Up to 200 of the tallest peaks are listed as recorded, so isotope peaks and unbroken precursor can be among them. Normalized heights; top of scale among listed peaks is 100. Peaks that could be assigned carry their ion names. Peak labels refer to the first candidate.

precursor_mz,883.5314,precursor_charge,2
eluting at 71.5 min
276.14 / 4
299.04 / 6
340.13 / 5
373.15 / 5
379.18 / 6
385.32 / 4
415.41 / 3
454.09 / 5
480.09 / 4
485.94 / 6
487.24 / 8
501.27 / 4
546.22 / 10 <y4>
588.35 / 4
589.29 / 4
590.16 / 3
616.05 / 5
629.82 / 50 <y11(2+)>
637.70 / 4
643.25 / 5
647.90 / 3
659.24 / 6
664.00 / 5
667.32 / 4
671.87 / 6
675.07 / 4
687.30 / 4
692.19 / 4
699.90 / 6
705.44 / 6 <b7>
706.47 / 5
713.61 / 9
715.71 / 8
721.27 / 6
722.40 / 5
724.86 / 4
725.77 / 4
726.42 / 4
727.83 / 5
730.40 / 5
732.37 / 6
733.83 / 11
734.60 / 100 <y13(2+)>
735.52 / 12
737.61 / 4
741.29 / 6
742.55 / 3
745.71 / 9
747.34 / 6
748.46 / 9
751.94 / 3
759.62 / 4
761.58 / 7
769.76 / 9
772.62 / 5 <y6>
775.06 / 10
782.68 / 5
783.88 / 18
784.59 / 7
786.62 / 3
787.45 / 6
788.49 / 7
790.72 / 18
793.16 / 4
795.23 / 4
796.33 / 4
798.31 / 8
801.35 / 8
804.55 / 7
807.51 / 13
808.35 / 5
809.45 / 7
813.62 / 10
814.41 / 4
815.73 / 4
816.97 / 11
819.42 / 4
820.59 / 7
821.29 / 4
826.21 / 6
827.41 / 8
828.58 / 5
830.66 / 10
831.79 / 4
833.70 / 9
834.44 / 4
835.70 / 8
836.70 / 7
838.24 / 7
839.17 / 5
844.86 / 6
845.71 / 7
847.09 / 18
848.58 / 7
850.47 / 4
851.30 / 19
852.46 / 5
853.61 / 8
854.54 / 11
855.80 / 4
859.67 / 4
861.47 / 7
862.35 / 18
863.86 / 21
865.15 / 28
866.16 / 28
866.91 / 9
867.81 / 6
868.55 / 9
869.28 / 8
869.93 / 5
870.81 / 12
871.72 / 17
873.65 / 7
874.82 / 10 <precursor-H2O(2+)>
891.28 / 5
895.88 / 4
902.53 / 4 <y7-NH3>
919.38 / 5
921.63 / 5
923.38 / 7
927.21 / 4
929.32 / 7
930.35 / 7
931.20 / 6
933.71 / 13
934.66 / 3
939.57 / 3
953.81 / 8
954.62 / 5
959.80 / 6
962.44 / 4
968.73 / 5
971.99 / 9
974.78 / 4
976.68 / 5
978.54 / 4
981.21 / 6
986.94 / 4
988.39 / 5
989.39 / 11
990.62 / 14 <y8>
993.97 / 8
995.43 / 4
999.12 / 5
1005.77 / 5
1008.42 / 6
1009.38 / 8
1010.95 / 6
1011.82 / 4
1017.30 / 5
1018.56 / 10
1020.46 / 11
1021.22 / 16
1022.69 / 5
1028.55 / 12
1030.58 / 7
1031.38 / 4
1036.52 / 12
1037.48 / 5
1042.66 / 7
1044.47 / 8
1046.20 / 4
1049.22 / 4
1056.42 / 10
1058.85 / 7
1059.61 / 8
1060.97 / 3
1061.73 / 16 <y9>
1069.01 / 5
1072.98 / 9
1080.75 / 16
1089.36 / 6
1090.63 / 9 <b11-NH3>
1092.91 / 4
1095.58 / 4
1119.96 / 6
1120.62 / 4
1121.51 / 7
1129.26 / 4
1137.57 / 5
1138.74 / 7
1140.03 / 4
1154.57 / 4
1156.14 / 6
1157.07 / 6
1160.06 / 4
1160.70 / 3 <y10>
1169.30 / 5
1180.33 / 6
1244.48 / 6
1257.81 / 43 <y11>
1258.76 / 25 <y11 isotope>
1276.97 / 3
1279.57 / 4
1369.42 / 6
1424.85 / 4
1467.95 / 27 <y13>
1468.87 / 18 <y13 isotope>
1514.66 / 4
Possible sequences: {"AQVPIPVAAFLLNEKR": "very strong"}
Modified residues: none | Formula: C82H136N22O21 | Bond coverage: 7 of 15 | Measured neutral mass: 1765.048 Da | Order taken from the database: A1-V3, P4-I5, A9-F10, N13-R16

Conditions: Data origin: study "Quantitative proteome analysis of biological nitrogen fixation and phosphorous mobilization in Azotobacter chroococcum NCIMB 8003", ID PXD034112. Recorded for this sample: organism: Azotobacter chroococcum; strain: NCIMB 8003; material: cells. Protease used: trypsin. Spectra from Orbitrap Fusion, fragmentation method CID. Fragments were measured at unit resolution, so match them within 0.5 m/z.